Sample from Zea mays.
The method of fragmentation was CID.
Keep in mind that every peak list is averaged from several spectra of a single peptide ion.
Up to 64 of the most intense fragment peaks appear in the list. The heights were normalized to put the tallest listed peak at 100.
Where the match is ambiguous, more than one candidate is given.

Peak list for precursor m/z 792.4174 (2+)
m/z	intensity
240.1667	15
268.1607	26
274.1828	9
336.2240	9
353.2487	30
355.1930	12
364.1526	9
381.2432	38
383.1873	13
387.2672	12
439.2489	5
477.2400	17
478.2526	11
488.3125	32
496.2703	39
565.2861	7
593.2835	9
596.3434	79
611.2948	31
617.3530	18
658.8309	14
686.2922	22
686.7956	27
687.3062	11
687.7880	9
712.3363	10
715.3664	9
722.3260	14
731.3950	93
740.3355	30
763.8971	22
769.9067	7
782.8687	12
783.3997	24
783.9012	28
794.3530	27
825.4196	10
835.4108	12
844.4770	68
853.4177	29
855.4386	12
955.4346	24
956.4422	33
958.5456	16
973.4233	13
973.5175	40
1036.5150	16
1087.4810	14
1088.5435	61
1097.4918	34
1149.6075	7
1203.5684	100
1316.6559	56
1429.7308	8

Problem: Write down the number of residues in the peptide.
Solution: Residue count: 14.

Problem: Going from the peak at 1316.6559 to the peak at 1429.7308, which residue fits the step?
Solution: Spacing 113.0749 -> leucine or isoleucine (L/I), residue mass 113.0841.

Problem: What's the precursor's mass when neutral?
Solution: With 1.00728 as the proton mass, (m/z − 1.00728) × 2 = 1582.820 Da.

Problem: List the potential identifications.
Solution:
1) GPILDDEINETIVR, 0.99

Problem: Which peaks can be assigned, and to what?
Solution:
mz,ion
274.1828,y2
387.2672,y3
488.3125,y4
617.3530,y5
731.3950,y6
844.4770,y7
973.5175,y8
1088.5435,y9
1203.5684,y10
1316.6559,y11
658.8309,y11++
1429.7308,y12
715.3664,y12++
763.8971,y13++
268.1607,b3
381.2432,b4
496.2703,b5
611.2948,b6
740.3355,b7
853.4177,b8
593.2835,b6-H2O
722.3260,b7-H2O
835.4108,b8-H2O
240.1667,a3
353.2487,a4
712.3363,a7
825.4196,a8
783.3997,precursor-H2O++
439.2489,int(PILD)
783.9012,precursor-H2O++ 13C

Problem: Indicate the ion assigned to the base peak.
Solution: That peak, m/z 1203.5684, is y10: the last 10 residues (DDEINETIVR), charge 1+.

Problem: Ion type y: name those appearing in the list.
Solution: y2, y3, y4, y5, y6, y7, y8, y9, y10, y11, y12 and y13.